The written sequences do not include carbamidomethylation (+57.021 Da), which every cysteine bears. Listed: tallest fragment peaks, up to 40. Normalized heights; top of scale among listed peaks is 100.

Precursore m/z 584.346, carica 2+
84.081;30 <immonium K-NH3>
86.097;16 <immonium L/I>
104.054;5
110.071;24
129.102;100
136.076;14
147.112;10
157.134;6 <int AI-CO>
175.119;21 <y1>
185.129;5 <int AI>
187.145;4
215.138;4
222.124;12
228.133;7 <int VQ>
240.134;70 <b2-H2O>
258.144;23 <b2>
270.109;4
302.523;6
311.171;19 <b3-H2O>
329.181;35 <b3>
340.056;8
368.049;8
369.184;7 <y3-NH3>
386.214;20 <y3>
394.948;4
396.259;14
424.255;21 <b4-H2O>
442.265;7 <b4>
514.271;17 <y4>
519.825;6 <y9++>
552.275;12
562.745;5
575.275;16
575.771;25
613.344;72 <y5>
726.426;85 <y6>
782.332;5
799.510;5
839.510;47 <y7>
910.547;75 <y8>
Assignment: EKAIIVQPNR
Est. probability: 0.99
Other possibilities: none found
Modified residues: none; Formula: C51H90N16O15; Theoretical neutral mass: 1166.6772 Da; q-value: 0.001; Neutral mass: 1166.677 Da; Stretches of unproven order: P8-N9

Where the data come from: The digestion used trypsin. Mass spectrometer: Q Exactive HF.